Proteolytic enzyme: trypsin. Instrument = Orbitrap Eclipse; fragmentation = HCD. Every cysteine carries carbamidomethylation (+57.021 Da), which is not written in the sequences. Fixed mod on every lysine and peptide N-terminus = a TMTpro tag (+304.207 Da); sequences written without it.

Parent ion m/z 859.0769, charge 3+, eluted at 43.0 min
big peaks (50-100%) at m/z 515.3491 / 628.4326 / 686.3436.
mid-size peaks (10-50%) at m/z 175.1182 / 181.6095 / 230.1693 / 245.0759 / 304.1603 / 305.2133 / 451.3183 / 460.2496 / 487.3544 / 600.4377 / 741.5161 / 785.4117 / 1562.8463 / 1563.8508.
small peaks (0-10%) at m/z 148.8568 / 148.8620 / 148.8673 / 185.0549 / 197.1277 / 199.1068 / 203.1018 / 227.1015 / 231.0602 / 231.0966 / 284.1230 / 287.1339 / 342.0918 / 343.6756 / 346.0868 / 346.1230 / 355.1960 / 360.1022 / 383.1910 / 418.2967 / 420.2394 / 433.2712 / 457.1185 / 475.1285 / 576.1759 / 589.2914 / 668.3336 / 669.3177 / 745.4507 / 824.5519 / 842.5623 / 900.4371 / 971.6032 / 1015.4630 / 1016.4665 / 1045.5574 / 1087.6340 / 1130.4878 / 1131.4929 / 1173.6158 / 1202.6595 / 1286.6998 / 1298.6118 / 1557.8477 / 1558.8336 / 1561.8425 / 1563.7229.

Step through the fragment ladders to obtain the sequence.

The precursor ion at m/z 859.0769 carries charge 3+, so its neutral mass is 2574.209 Da.

Start at 19.018 (water plus a proton) and follow the y series from the C-terminus:
y1 175.1182: +156.1004 = R
y2 304.1603: +129.0421 = E
y 460.2496: +156.0893 = possibly R, or G + V
y 589.2914: +129.0418 = E
y 686.3436: +97.0522 = P
y 785.4117: +99.0681 = V
y 900.4371: +115.0254 = D
y 1015.4630: +115.0259 = D
y 1130.4878: +115.0248 = D
Spacing between the final y ion and MH+: 1444.73 = residues not identified by this step

Reading the b ions from the N-terminus, with a proton (1.007) as the start:
b2 515.3491: +514.3418 = possibly L/I + P, after taking off the terminal +304.21
b3 628.4326: +113.0835 = L/I
b4 741.5161: +113.0835 = L/I
b5 842.5623: +101.0462 = T
b6 971.6032: +129.0409 = E

Joining the ladders at b 971.6032 and y 1130.4878: 474.13 = residues not identified by this step

Putting the steps together: {514.3418}LLTE{474.13}DDDVPE{156.0893}ER. This is not a full sequence. L is written for L/I.

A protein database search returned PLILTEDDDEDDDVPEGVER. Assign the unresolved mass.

Gap 514.3418 -> [TMTpro]-PL (514.344)
Gap 474.13 -> DDDE (474.123)
Gap 156.0893 -> GV (156.090)
Its calculated mass is 2574.215 Da, and the precursor gives 2574.209.

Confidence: 0.99
Marked peaks:
y1 +R: 175.12
y2 +E: 304.16
y4 +GV: 460.25
y5 +E: 589.29
y6 +P: 686.34
y6^2+: 343.68
y7 +V: 785.41
y8 +D: 900.44
y9 +D: 1015.46
y10 +D: 1130.49
b2 +PL: 515.35
b3 +I: 628.43
b4 +L: 741.52
b5 +T: 842.56
b6 +E: 971.60
y2-17: 287.13
y6-18: 668.33
y6-17: 669.32
b5-18: 824.55
a2: 487.35
a3: 600.44
int VP: 197.13
int PE-28: 199.11
int TE-28: 203.10
int PE: 227.10
int DD: 231.06
int TE: 231.10
int ED: 245.08
int PEG: 284.12
int EDD-18: 342.09
int DDD: 346.09
int TED: 346.12
int EDD: 360.10
int VPEG: 383.19
int EDDD: 475.13
intact tag: 305.21
y9 iso1: 1016.47
y10 iso1: 1131.49